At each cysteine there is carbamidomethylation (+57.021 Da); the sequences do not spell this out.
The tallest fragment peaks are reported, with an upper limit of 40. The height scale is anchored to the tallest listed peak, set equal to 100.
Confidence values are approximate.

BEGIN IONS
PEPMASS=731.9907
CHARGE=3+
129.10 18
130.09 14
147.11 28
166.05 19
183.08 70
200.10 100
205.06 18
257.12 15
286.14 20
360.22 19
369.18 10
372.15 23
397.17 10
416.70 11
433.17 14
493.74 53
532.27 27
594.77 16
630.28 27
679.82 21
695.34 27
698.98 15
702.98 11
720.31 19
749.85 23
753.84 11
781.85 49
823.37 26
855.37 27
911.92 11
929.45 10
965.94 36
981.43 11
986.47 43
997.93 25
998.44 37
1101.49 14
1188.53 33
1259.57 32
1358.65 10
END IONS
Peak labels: 147.11 = y1 +K, 360.22 = y3 +NV, 532.27 = y5 +GD, 695.34 = y6 +Y, 416.70 = y7^2 +H, 929.45 = y8 +P, 986.47 = y9 +G, 493.74 = y9^2, 1101.49 = y10 +D, 1188.53 = y11 +S, 594.77 = y11^2, 1259.57 = y12 +A, 630.28 = y12^2, 1358.65 = y13 +V, 679.82 = y13^2, 781.85 = y15^2 +GM(+15.99), 855.37 = y16^2 +M(+15.99), 911.92 = y17^2 +L, 997.93 = y19^2 +GD, 200.10 = b2 +AQ, 257.12 = b3 +G, 372.15 = b4 +D, 129.10 = y1-H2O, 130.09 = y1-NH3, 749.85 = y15-CH4SO^2, 823.37 = y16-CH4SO^2, 965.94 = y19-CH4SO^2, 183.08 = b2-NH3, 205.06 = M(+15.99)G internal, 286.14 = GDL internal, 433.17 = GDLM(+15.99) internal, 998.44 = y19^2 M+1
Leading candidate: AQGDLM(+15.99)GM(+15.99)VASDGPHYGDNVK, 99%
Modifications: oxidation on M6 and oxidation on M8; Molecular formula: C90H140N26O34S2; Monoisotopic mass: 2192.9467 Da; Error: +1.6 ppm; Share of listed intensity explained: 89%; Bond coverage: 16 of 20; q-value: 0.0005; Species: Burkholderia thailandensis

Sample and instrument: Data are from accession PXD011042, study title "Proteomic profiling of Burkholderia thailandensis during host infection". Species in the dataset: Homo sapiens and Burkholderia thailandensis. Click reaction with biotin-alkyne and streptavidin enrichment; short SDS-PAGE lane cut into 10 bands, in-gel trypsin digestion; nanoLC C18 coupled to Q Exactive, data-dependent top-15, label-free spectral counting. Conditions of this sample: extract: total lysate (input); fraction: gel band 9. Peptides were produced with trypsin as the protease. Instrument of acquisition: Q Exactive.